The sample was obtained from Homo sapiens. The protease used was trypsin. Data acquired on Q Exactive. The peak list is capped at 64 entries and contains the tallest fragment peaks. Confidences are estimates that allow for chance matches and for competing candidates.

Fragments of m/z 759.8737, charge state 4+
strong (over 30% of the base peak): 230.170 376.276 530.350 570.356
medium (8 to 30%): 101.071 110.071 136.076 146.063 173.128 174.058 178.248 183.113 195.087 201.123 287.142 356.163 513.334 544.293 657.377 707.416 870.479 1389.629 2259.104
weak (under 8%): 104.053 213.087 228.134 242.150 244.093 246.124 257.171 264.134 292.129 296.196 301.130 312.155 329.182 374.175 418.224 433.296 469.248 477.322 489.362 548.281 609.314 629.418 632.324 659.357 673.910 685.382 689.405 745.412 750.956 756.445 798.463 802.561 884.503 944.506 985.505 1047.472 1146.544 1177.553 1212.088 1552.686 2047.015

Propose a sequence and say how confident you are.
(ac)-MLSLQYPDVYRDETAVQDYHGHK(tmt)
Probability correct: 99%
Close rivals: none close

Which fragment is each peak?
376.276: y1+
513.334: y2+
257.171: y2++
570.356: y3+
707.416: y4+
870.479: y5+
985.505: y6+
2047.015: y15+
2259.104: y17+
174.058: b1+
287.142: b2+
374.175: b3+
689.405: y4-H2O+
548.281: y7-H2O++
356.163: b3-H2O+
469.248: b4-H2O+
146.063: a1+
173.128: int LS-CO
183.113: int LS-H2O
195.087: int HG
201.123: int LS
213.087: int PD
228.134: int VQ
242.150: int LQ
244.093: int QD
264.134: int QY-CO
292.129: int QY
301.130: int YH
312.155: int PDV
329.182: int SLQ
101.071: Q immonium
104.053: M immonium
110.071: H immonium
136.076: Y immonium
230.170: cleaved tag

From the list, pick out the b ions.
b1, b2 and b3.